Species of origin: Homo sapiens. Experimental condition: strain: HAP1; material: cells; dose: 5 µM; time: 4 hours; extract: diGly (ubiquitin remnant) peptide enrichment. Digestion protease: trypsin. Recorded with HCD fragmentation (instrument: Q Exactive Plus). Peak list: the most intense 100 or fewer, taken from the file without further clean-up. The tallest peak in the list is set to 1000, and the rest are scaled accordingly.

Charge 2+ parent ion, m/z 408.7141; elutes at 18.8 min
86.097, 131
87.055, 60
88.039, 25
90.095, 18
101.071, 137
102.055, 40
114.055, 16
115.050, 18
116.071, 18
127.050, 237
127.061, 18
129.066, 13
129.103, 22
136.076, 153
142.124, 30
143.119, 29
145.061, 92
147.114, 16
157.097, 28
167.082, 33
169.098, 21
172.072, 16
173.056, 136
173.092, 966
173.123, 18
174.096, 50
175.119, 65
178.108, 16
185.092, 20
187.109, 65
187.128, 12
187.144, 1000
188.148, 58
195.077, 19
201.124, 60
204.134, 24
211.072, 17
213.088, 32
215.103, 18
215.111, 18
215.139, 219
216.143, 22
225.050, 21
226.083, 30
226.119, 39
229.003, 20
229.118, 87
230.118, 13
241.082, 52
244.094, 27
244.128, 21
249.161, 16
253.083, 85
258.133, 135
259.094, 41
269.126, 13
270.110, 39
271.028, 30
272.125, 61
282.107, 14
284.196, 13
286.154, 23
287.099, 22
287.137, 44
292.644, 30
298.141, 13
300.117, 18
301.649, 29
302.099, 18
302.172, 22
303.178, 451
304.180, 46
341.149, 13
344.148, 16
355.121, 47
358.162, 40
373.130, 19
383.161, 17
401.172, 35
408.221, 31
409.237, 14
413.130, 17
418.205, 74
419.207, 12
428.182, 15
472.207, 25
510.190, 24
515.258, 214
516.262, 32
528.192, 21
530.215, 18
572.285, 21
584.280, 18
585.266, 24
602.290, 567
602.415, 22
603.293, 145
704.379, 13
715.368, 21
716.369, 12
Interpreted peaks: 175.119 = y1, 303.178 = y2, 418.205 = y3, 515.258 = y4, 258.133 = y4++, 602.290 = y5, 301.649 = y5++, 715.368 = y6, 215.139 = b2, 302.172 = b3, 286.154 = y2-NH3, 584.280 = y5-H2O, 585.266 = y5-NH3, 292.644 = y5-H2O++, 187.144 = a2, 157.097 = internal-SP-CO, 167.082 = internal-SP-H2O, 185.092 = internal-SP, 201.124 = internal-LS, 213.088 = internal-PD, 244.094 = internal-DQ, 282.107 = internal-SPD-H2O, 300.117 = internal-SPD, 341.149 = internal-PDQ, 428.182 = internal-SPDQ, 86.097 = L/I immonium, 88.039 = D immonium, 101.071 = Q immonium, 188.148 = a2 13C, 216.143 = b2 13C, 304.180 = y2 13C, 419.207 = y3 13C, 516.262 = y4 13C, 603.293 = y5 13C, 716.369 = y6 13C
Candidate peptides:
#1 TLSPDQR - 0.99
PTMs: none
Calculated mass: 815.4137 Da
Mass error: -0.1 ppm
Explained intensity: 54%
Bond coverage: 6 of 6
Protein match: Inhibitor of growth protein 5 (ING5, Q8WYH8)
Position in protein: 55-61